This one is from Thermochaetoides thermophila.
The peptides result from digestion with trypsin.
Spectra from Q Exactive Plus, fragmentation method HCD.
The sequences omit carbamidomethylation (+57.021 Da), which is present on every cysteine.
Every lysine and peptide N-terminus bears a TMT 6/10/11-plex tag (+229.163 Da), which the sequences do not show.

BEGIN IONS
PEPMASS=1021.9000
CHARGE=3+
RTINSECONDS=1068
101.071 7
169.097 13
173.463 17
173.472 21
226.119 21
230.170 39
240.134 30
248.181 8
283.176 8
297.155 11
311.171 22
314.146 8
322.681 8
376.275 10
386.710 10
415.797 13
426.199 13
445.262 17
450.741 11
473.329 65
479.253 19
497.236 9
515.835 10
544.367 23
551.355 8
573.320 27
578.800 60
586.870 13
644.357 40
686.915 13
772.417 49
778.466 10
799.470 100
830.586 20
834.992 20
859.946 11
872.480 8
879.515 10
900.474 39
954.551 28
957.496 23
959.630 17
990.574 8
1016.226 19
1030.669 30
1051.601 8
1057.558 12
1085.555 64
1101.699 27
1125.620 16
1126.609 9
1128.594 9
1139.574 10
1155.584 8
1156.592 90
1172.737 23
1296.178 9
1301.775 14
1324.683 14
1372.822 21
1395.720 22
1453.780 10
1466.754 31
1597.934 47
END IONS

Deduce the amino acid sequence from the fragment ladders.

Precursor at m/z 1021.9000 and 3+, hence neutral mass 3062.678 Da.

y series, read from the C-terminus, starting from water plus a proton (19.018):
y1 376.275: +357.257 = K(+229.16)
y2 473.329: +97.054 = P
y3 830.586: +357.257 = K(+229.16)
y4 959.630: +129.044 = E
y5 1030.669: +71.039 = A
y6 1101.699: +71.030 = A
y7 1172.737: +71.038 = A
y8 1301.775: +129.038 = E
y9 1372.822: +71.047 = A
y11 1597.934: +225.112 = tentatively P + Q, order unknown
How far from the last y ion to MH+? 1465.75 = a stretch of undetermined residues

Here is the b series, read from the N-terminus and starting from a proton (1.007):
b2 445.262: +444.255 = tentatively N + T, or Q + S, after taking off the terminal +229.16, order unknown
b3 573.320: +128.058 = Q
b4 644.357: +71.037 = A
b5 772.417: +128.060 = Q
b6 900.474: +128.057 = Q
b7 957.496: +57.022 = G
b8 1085.555: +128.059 = Q
b9 1156.592: +71.037 = A
b11 1324.683: +168.091 = tentatively A + P, order unknown
b12 1395.720: +71.037 = A
b13 1466.754: +71.034 = A

Putting the steps together: [444.255]QAQQGQA[168.091]AA[225.112]AEAAAEKPK. This is not a full sequence.

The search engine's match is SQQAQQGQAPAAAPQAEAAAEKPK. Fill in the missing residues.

- [+229.1629]-SQ: calculated 444.254, observed 444.255
- PA: calculated 168.090, observed 168.091
- PQ: calculated 225.111, observed 225.112
Peptide mass: 3062.672 Da (calculated).

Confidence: firm, 99%
Interpreted peaks: immonium Q 101.071, internal-AP 169.097, internal-PQ 226.119, cleaved tag 230.170, internal-APA 240.134, internal-QAP 297.155, internal-APAA 311.171, internal-QQG 314.146, y1 376.275, y3++ 415.797, internal-PQAE 426.199, b2 445.262, y2 473.329, internal-PQAEA 497.236, y5++ 515.835, y6++ 551.355, b3 573.320, y7++ 586.870, b4 644.357, y9++ 686.915, b5 772.417, y11++ 799.470, y3 830.586, y12++ 834.992, a6 872.480, b6 900.474, y15++ 954.551, b7 957.496, y4 959.630, p-NH3+++ 1016.226, y5 1030.669, a8 1057.558, b8 1085.555, y6 1101.699, a9 1128.594, b9-NH3 1139.574, b9 1156.592, y7 1172.737, b22++ 1296.178, y8 1301.775, b11 1324.683, y9 1372.822, b12 1395.720, b13 1466.754, y11 1597.934